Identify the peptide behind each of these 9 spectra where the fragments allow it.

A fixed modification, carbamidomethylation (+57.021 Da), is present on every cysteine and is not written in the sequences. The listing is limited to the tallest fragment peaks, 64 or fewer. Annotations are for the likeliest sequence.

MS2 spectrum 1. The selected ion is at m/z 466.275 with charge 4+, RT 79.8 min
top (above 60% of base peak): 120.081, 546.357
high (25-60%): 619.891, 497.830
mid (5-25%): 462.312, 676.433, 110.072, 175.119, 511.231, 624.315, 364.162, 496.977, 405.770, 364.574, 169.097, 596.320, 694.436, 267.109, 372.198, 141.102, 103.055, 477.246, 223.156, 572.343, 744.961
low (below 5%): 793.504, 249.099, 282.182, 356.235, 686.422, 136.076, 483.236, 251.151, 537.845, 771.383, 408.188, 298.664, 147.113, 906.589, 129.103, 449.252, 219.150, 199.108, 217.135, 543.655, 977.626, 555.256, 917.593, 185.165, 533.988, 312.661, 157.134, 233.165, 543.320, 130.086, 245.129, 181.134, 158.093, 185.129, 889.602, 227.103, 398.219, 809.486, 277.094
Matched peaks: 110.072 -> immonium H | 120.081 -> immonium F | 141.102 -> internal PA-28 | 157.134 -> internal AL-28 | 158.093 -> y1-17 | 169.097 -> internal PA | 175.119 -> y1 | 185.129 -> internal AL | 199.108 -> internal PE-28 | 217.135 -> a2 | 223.156 -> internal HI-28 | 227.103 -> internal PE | 245.129 -> b2 | 249.099 -> internal EH-18 | 251.151 -> internal HI | 267.109 -> internal EH | 282.182 -> internal PAL | 312.661 -> b5^2+ | 356.235 -> y6^2+ | 364.162 -> internal PEH | 364.574 -> y10^3+ | 398.219 -> internal HIF | 405.770 -> y7^2+ | 462.312 -> y8^2+ | 477.246 -> internal PEHI | 483.236 -> a4 | 496.977 -> y13^3+ | 497.830 -> y9^2+ | 511.231 -> b4 | 537.845 -> y10-17^2+ | 546.357 -> y10^2+ | 572.343 -> y15^3+ | 596.320 -> a5 | 619.891 -> y11^2+ | 624.315 -> b5 | 676.433 -> y12^2+ | 694.436 -> y6-17 | 744.961 -> y13^2+ | 771.383 -> b6 | 793.504 -> y7-17 | 809.486 -> y14^2+ | 906.589 -> y8-17 | 977.626 -> y9-17
Peptide call: FPEHIFPALVGRPIIR
Chance of being right: 99%
Precursor neutral mass: 1861.071 Da
Order not shown by the fragments: G11-I15

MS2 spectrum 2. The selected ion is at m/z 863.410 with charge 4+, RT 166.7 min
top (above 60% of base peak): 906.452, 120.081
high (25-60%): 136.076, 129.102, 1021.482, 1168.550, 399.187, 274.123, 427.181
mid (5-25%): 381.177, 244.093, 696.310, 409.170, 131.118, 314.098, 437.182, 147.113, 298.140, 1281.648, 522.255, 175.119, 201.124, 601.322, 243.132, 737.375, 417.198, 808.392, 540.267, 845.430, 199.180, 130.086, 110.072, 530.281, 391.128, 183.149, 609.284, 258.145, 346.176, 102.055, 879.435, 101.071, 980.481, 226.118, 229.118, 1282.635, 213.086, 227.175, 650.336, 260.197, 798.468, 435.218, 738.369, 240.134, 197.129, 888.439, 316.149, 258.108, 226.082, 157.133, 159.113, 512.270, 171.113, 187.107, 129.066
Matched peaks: 102.055 -> immonium E | 120.081 -> immonium F | 129.102 -> y1-18 | 130.086 -> y1-17 | 136.076 -> immonium Y | 147.113 -> y1 | 391.128 -> internal M[Oxidation]EN | 435.218 -> y4 | 522.255 -> y5 | 609.284 -> y6 | 696.310 -> y7 | 888.439 -> y9-18 | 906.452 -> y9 | 1021.482 -> y10 | 1168.550 -> y11
Peptide call: FNAGAM[Oxidation]ENWGLVTYRENSLLFDPLSSSSSNK
Chance of being right: 90%
Precursor neutral mass: 3449.611 Da
Order not shown by the fragments: F1-L20, P23-L24, S28-N30

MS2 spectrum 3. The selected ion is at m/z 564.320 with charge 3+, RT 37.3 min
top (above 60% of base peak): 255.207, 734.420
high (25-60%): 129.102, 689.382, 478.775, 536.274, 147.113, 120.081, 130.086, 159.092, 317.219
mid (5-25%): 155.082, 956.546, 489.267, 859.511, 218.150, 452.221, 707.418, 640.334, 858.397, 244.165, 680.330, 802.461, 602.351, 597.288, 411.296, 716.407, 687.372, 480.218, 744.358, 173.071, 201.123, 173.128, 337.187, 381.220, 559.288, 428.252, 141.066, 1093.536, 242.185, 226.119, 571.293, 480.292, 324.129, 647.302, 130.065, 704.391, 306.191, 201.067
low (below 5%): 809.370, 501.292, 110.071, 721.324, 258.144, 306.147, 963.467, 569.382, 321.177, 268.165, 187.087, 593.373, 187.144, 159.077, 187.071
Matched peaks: 110.071 -> immonium H | 129.102 -> y1-18 | 130.086 -> y1-17 | 147.113 -> y1 | 201.123 -> y2-17 | 218.150 -> y2 | 258.144 -> internal GLS | 268.165 -> internal PGL | 317.219 -> y3 | 324.129 -> internal GEH | 428.252 -> internal IKGE | 478.775 -> y10^2+ | 489.267 -> y5 | 602.351 -> y6 | 640.334 -> y13^2+ | 689.382 -> y7 | 802.461 -> y8 | 956.546 -> y10
Peptide call: [Acetyl]-KIKGEHPGLSIGDVAK
Chance of being right: 98%
Precursor neutral mass: 1689.938 Da
Order not shown by the fragments: K1-K3, G4-H6, P7-G8, G12-D13

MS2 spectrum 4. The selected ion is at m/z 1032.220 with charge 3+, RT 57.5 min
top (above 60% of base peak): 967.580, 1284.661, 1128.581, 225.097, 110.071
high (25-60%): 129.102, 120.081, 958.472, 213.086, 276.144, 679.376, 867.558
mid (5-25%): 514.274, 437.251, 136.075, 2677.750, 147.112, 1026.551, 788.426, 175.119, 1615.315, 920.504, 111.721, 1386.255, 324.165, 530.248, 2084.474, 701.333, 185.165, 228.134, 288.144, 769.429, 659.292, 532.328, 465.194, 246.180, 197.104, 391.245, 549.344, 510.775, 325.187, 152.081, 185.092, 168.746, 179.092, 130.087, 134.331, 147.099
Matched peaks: 110.071 -> immonium H | 136.075 -> immonium Y | 175.119 -> y1 | 197.104 -> a2 | 225.097 -> b2 | 324.165 -> b3 | 437.251 -> b4 | 530.248 -> y4 | 532.328 -> b5-18 | 659.292 -> y5 | 679.376 -> b6 | 788.426 -> y14^2+ | 958.472 -> y8 | 1026.551 -> p-17^3+ | 1128.581 -> y10 | 1284.661 -> y12 | 1386.255 -> y24^2+
Peptide call: HSVLLEIQ[Deamidated]KELLDYKGVGISVLEMSHR
Chance of being right: 75%
Other possibilities: HSVLLEIQKELLDYKGVGISVLEMSHR picked at isotope +1 (confidence 15%)
The extra dalton could be deamidation or an isotope peak.
Precursor neutral mass: 3093.638 Da

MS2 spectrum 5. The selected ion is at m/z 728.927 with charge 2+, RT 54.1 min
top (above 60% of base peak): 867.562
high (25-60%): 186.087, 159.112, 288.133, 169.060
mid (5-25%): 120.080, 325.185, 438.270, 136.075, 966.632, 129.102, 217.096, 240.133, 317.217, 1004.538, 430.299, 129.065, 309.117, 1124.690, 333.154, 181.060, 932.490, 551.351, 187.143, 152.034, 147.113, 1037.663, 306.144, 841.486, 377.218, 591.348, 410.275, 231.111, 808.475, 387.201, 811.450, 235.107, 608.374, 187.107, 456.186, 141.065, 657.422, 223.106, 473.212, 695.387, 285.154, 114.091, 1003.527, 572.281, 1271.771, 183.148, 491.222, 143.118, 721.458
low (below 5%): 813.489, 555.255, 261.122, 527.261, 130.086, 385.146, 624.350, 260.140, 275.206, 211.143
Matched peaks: 120.080 -> immonium F | 129.102 -> y1-18 | 130.086 -> y1-17 | 147.113 -> y1 | 169.060 -> b2-17 | 183.148 -> internal PL-28 | 186.087 -> b2 | 211.143 -> internal PL | 217.096 -> internal FS-18 | 235.107 -> internal FS | 288.133 -> internal FSA-18 | 306.144 -> internal FSA | 317.217 -> y3 | 325.185 -> internal PLN | 333.154 -> b3 | 430.299 -> y4 | 438.270 -> internal PLNL | 473.212 -> b5-18 | 491.222 -> b5 | 551.351 -> internal PLNLI | 572.281 -> b6-18 | 608.374 -> internal PLNLIG | 657.422 -> y6 | 867.562 -> y8 | 966.632 -> y9 | 1037.663 -> y10 | 1124.690 -> y11 | 1271.771 -> y12
Peptide call: GQFSAVPLNLIGLK
Chance of being right: 99%
Precursor neutral mass: 1455.839 Da
Order not shown by the fragments: G1-Q2, P7-L8, N9-L10, G12-L13

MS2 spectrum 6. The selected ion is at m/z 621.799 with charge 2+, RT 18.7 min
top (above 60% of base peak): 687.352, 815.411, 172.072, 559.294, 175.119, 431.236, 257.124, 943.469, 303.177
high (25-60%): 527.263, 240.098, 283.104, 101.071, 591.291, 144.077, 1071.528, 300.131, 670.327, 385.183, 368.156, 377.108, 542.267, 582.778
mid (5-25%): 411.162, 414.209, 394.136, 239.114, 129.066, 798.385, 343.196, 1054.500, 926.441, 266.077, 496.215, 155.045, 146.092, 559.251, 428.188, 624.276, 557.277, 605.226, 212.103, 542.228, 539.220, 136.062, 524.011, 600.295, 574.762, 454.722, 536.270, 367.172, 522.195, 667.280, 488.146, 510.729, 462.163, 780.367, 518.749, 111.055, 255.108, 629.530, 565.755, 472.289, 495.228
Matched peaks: 101.071 -> immonium Q | 144.077 -> a1 | 172.072 -> b1 | 175.119 -> y1 | 257.124 -> internal QQ | 283.104 -> b2-17 | 300.131 -> b2 | 303.177 -> y2 | 385.183 -> internal QQQ | 411.162 -> b3-17 | 414.209 -> y3-17 | 428.188 -> b3 | 431.236 -> y3 | 536.270 -> y8^2+ | 539.220 -> b4-17 | 542.267 -> y4-17 | 559.294 -> y4 | 667.280 -> b5-17 | 670.327 -> y5-17 | 687.352 -> y5 | 798.385 -> y6-17 | 815.411 -> y6 | 926.441 -> y7-17 | 943.469 -> y7 | 1054.500 -> y8-17 | 1071.528 -> y8
Peptide call: [Carbamyl]-QQQQQQQQR
Chance of being right: 99%
Precursor neutral mass: 1241.583 Da
Order not shown by the fragments: none

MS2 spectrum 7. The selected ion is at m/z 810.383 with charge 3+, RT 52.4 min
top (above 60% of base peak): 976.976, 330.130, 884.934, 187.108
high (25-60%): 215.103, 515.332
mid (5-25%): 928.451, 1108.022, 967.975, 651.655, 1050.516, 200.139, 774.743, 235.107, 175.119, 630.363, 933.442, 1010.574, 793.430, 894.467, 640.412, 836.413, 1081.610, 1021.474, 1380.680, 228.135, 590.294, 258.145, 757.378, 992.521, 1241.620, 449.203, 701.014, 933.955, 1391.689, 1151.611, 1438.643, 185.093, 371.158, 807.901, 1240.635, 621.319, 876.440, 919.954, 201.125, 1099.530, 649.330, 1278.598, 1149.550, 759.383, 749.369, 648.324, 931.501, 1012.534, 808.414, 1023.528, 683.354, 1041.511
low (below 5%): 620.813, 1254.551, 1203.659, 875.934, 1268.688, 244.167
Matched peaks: 175.119 -> y1 | 185.093 -> internal PS | 187.108 -> a2 | 200.139 -> internal NI-28 | 215.103 -> b2 | 228.135 -> internal NI | 258.145 -> internal KE | 330.130 -> b3 | 515.332 -> y4 | 630.363 -> y5 | 759.383 -> y13^2+ | 793.430 -> y6 | 807.901 -> y14^2+ | 836.413 -> y15^2+ | 875.934 -> y16-18^2+ | 876.440 -> y7-18 | 884.934 -> y16^2+ | 894.467 -> y7 | 919.954 -> y17-17^2+ | 928.451 -> y17^2+ | 967.975 -> y18-18^2+ | 976.976 -> y18^2+ | 1023.528 -> y8 | 1041.511 -> y19-18^2+ | 1050.516 -> y19^2+ | 1099.530 -> y20-17^2+ | 1108.022 -> y20^2+ | 1151.611 -> y9 | 1380.680 -> y12
Peptide call: DVDFPSPGPHGGDKETYN[Deamidated]NIIR
Chance of being right: 98%
Precursor neutral mass: 2428.127 Da
Order not shown by the fragments: D1-V2, G11-D13, N19-I21

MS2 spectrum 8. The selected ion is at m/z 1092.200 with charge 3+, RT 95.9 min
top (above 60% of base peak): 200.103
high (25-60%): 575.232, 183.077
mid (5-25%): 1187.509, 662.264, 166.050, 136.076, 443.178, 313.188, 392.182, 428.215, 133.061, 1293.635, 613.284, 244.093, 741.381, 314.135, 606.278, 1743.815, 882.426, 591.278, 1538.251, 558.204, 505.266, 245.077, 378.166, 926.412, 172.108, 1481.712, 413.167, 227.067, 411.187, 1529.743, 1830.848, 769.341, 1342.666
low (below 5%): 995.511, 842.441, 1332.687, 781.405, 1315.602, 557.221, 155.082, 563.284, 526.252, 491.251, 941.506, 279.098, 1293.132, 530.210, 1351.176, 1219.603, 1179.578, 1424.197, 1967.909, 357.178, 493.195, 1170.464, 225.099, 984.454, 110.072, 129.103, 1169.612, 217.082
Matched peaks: 110.072 -> immonium H | 133.061 -> y1 | 136.076 -> immonium Y | 155.082 -> internal PG | 172.108 -> a2 | 183.077 -> b2-17 | 200.103 -> b2 | 217.082 -> internal TD | 225.099 -> internal HS | 244.093 -> y2-18 | 245.077 -> y2-17 | 279.098 -> internal DY | 313.188 -> b3 | 314.135 -> internal PTD | 357.178 -> internal QLD | 378.166 -> internal DYV | 392.182 -> internal LDY | 411.187 -> b4-17 | 413.167 -> internal PGEE | 428.215 -> b4 | 443.178 -> internal PTDE | 491.251 -> internal LDYV | 493.195 -> internal DYVD | 505.266 -> internal DLYL | 526.252 -> internal PGEEL | 557.221 -> y5-18 | 558.204 -> y5-17 | 563.284 -> a5 | 575.232 -> y5 | 591.278 -> b5 | 613.284 -> internal PGEELS | 662.264 -> y6 | 984.454 -> y18^2+ | 1187.509 -> y11 | 1293.132 -> y23^2+ | 1293.635 -> y23^2+ 13C | 1315.602 -> y12 | 1342.666 -> y24^2+ | 1424.197 -> y25^2+ | 1481.712 -> y26^2+ | 1529.743 -> y27-17^2+ | 1538.251 -> y27^2+ | 1743.815 -> y16 | 1830.848 -> y17 | 1967.909 -> y18
Peptide call: AQLDYVDLYLIHSPMSLKPGEELSPTDEN
Chance of being right: 90%
Precursor neutral mass: 3273.578 Da
Order not shown by the fragments: A1-Q2, D7-I11, P14-L17, P19-L23, P25-E28

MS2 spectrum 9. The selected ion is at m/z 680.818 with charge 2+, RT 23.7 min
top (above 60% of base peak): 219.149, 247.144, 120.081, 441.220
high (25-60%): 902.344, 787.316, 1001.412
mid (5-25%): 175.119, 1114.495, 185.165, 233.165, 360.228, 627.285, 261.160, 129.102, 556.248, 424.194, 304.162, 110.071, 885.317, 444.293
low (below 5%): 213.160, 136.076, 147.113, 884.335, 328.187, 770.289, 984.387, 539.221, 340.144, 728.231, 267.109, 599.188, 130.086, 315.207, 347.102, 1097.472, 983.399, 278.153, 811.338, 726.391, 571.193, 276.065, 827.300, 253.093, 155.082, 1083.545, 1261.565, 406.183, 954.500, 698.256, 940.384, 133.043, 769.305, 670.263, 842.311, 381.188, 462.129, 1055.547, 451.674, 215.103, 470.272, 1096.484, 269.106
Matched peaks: 110.071 -> immonium H | 120.081 -> immonium F | 133.043 -> immonium C(cam) | 175.119 -> y1 | 185.165 -> internal LV-28 | 213.160 -> internal LV | 215.103 -> internal VD | 219.149 -> a2 | 233.165 -> internal FL-28 | 247.144 -> b2 | 253.093 -> internal DH | 261.160 -> internal FL | 267.109 -> internal HE | 276.065 -> internal DC | 304.162 -> y2 | 328.187 -> internal LVD | 347.102 -> internal DCA | 360.228 -> b3 | 424.194 -> y3-17 | 441.220 -> y3 | 451.674 -> y7^2+ | 462.129 -> internal DCAD | 539.221 -> y4-17 | 556.248 -> y4 | 627.285 -> y5 | 769.305 -> y6-18 | 770.289 -> y6-17 | 787.316 -> y6 | 884.335 -> y7-18 | 885.317 -> y7-17 | 902.344 -> y7 | 983.399 -> y8-18 | 984.387 -> y8-17 | 1001.412 -> y8 | 1096.484 -> y9-18 | 1097.472 -> y9-17 | 1114.495 -> y9 | 1261.565 -> y10
Peptide call: VFLVDCADHER
Chance of being right: 99%
Precursor neutral mass: 1359.621 Da
Order not shown by the fragments: none

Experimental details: Sample species: Homo sapiens. Fragmentation was done with HCD.